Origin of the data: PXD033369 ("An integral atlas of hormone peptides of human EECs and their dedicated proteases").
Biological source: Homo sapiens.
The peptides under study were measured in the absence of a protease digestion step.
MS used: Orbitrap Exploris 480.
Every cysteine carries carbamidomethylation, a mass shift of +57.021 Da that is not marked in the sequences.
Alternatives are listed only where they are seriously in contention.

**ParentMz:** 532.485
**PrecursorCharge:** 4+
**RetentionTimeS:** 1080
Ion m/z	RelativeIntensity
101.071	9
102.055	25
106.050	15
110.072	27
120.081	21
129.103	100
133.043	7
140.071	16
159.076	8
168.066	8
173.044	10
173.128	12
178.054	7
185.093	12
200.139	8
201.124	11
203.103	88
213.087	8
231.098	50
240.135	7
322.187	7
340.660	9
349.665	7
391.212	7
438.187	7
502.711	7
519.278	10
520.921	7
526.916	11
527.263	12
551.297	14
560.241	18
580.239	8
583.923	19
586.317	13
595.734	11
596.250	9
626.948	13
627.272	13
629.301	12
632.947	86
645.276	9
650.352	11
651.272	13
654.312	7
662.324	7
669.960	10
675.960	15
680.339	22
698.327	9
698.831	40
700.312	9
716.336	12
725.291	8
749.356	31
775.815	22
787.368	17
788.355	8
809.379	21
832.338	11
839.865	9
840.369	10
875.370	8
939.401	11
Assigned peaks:
102.055 → immonium E
106.050 → y1
110.072 → immonium H
120.081 → immonium F
133.043 → immonium C(cam)
200.139 → int(AK)
203.103 → a2
213.087 → b2-H2O
231.098 → b2
438.187 → y8^2
502.711 → y9^2
560.241 → y15^3
580.239 → y5
583.923 → y16^3
632.947 → y17^3
645.276 → y12^2
651.272 → y6
675.960 → y18^3
725.291 → y13^2
775.815 → y14^2
839.865 → y15^2
840.369 → y15^2+i
875.370 → y8
What it could be:
#1 TEFAKTCVADESHAGCEKS - 0.99
Modifications: only the fixed ones | Elemental formula: C86H135N25O34S2 | Bond coverage: 12 of 18 | Observed mass: 2125.911 Da | Order not fixed by the main ion series: V8-D10, S12-H13, G15-K18